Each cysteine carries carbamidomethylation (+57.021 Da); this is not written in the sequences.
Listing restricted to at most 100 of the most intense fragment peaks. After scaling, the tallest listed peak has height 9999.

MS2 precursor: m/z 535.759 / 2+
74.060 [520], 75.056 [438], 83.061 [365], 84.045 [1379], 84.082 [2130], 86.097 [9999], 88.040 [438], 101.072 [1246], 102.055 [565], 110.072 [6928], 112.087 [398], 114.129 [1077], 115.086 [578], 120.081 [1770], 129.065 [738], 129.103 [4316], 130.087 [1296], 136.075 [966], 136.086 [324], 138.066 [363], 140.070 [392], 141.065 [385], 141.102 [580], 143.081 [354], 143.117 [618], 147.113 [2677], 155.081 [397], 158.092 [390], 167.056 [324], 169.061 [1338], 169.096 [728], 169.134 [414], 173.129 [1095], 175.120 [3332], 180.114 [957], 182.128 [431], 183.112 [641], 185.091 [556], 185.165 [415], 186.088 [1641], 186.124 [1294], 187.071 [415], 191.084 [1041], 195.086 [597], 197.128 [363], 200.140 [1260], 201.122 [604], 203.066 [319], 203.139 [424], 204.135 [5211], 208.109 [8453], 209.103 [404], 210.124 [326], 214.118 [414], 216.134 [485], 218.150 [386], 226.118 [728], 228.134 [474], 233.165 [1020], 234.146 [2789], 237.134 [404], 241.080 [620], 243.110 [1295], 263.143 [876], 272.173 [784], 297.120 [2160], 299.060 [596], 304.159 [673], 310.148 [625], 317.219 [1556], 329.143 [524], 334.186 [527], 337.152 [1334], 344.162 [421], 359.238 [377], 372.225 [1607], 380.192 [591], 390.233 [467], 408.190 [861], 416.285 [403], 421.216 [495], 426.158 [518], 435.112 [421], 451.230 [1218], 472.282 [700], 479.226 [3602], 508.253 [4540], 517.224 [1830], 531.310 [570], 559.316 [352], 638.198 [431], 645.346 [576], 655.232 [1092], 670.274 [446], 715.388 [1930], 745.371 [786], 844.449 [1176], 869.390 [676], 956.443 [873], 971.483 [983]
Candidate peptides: {"[Gln->pyro-Glu]-QGQENDVIGK": "confident, 99%"}
Mods: cyclisation to pyroglutamate on the N-terminus
Explained intensity: 33%
Protein: 30S ribosomal protein S13 (rpsM2, A0ABY3ZCX6)
Stretches of unproven order: Q1-G2
Fragment matches: {"y1 +K": 147.113, "y2 +G": 204.135, "y3 +I": 317.219, "y4 +V": 416.285, "y5 +D": 531.310, "b2 +[Gln->pyro-Glu]-QG": 169.061, "b3 +Q": 297.120, "b4 +E": 426.158, "b6 +ND": 655.232, "y1-H2O": 129.103, "y1-NH3": 130.087, "y2-H2O": 186.124, "b6-NH3": 638.198, "a1": 84.045, "a2": 141.065, "int(NDV)": 329.143, "immonium K-NH3": 84.082, "immonium L/I": 86.097, "immonium D": 88.040, "immonium Q": 101.072, "immonium E": 102.055}

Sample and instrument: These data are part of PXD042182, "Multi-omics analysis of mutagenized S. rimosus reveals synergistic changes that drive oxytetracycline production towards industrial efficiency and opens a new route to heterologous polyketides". The material is from Streptomyces rimosus subsp. rimosus. The sample was digested using trypsin. MS/MS acquired on Q Exactive HF. Fragment m/z values are singly charged equivalents where a charge could be assigned, and as recorded otherwise.